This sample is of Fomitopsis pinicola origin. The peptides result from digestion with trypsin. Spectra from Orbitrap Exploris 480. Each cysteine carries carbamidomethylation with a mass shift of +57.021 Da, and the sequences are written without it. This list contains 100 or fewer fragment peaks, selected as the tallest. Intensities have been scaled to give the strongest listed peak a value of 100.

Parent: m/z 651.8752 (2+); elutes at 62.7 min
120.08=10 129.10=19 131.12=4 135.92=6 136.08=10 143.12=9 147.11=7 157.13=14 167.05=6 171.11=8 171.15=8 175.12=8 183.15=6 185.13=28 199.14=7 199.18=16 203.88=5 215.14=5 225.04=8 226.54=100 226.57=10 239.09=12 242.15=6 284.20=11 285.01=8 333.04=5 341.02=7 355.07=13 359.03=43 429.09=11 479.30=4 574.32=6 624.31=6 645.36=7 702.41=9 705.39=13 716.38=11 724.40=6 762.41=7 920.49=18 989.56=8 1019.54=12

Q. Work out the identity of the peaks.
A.
120.08 → imm F
129.10 → y(1)-H2O
147.11 → y(1)
157.13 → a(2)
185.13 → b(2)
284.20 → b(3)
574.32 → y(5)
645.36 → y(6)
920.49 → y(9)
1019.54 → y(10)

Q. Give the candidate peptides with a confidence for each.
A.
#1 ALVVGFAAGQIEK | strong
#2 AIVVGFAAGQIEK | very weak
The I/L forms fit the peaks equally well.